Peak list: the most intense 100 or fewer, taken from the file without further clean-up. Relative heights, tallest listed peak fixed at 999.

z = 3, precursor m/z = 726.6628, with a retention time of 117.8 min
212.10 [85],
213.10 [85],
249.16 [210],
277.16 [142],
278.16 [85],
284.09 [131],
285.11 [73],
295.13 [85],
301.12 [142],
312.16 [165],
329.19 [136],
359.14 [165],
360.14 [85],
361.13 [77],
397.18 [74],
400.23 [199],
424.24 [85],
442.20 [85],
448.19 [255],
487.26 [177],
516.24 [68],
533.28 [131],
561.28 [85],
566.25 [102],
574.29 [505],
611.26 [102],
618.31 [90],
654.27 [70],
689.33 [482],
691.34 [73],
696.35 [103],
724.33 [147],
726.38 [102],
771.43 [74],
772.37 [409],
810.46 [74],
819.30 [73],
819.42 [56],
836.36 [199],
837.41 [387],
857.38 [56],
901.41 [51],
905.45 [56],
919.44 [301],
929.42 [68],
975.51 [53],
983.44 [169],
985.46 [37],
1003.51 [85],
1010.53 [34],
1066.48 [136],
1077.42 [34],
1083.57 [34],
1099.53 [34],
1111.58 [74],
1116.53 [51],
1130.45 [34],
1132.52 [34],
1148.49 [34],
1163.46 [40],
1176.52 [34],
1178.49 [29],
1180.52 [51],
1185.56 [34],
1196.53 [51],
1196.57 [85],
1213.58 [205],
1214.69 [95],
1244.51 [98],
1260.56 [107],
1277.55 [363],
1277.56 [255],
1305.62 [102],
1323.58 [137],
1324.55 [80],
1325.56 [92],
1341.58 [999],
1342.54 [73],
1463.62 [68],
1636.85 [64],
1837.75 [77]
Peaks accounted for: 329.19 -> y(3) +GPR | 400.23 -> y(4) +A | 487.26 -> y(5) +S | 574.29 -> y(6) +S | 689.33 -> y(7) +D | 836.36 -> y(8) +M(+15.99) | 983.44 -> y(9) +F | 1130.45 -> y(10) +M(+15.99) | 1244.51 -> y(11) +N | 1341.58 -> y(12) +P | 277.16 -> b(2) +IY | 724.33 -> b(6) | 837.41 -> b(7) +I | 312.16 -> y(3)-NH3 | 919.44 -> y(9)-CH4SO | 1277.56 -> y(12)-CH4SO | 1324.55 -> y(12)-NH3 | 819.42 -> b(7)-H2O | 1325.56 -> b(11)-NH3 | 249.16 -> a(2) | 301.12 -> int(GQD)
Interpretation: IYFGQDIPNM(+15.99)FM(+15.99)DSSAGPR - 0.99
Monoisotopic mass: 2176.9558 Da; Precursor mass error: +5.0 ppm; Intensity explained: 48%; Backbone bonds with an ion: 12 of 18; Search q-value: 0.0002; Observed mass: 2176.967 Da

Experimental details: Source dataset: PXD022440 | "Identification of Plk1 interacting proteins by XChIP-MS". Taxon: Xenopus laevis. Sample conditions: material: chromatin immunoprecipitate from sperm nuclei replicated in egg extract; extract: formaldehyde cross-linked chromatin immunoprecipitation, in-gel tryptic digest. Proteolysis was carried out with trypsin. The experiment used TripleTOF 4600 as its mass spectrometer.